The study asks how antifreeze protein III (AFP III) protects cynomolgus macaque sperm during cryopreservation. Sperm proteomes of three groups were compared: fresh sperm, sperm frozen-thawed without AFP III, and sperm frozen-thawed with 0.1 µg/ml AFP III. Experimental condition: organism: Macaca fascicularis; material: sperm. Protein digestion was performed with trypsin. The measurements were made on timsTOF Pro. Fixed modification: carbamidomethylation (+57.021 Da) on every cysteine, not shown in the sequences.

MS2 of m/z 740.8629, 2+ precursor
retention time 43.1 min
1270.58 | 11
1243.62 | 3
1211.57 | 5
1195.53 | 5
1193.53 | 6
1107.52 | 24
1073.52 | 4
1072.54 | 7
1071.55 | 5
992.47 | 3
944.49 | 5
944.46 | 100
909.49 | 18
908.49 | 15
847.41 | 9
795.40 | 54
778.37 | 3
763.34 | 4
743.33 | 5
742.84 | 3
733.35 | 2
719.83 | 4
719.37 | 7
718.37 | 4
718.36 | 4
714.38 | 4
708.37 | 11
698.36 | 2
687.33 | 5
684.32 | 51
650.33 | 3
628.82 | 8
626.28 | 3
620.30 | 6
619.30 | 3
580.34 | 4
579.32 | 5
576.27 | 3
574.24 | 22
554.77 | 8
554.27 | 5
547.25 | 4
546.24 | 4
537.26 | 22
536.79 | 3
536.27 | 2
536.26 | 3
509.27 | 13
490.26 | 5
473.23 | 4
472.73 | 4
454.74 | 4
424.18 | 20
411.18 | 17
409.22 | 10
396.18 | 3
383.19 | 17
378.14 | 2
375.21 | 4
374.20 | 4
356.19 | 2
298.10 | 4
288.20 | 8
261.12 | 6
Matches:
- IPYYPEVESDLR | very high, 99%
Mods: none
Monoisotopic mass: 1479.7246 Da
Error: -9.0 ppm
Cleavages seen: 9 of 11
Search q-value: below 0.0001
Order not fixed by the main ion series: S9-D10, L11-R12
Peak identities: y2 (288.20), y4 (490.26), y5 (619.30), y6 (718.37), y7 (847.41), y8 (944.46), y8 2+ (472.73), y9 (1107.52), y9 2+ (554.27), y10 (1270.58), y11 2+ (684.32), b3 (374.20), b4 (537.26), b10 (1193.53), y4-NH3 (473.23), b3-H2O (356.19), a4 (509.27), int PY (261.12), int PYY (424.18)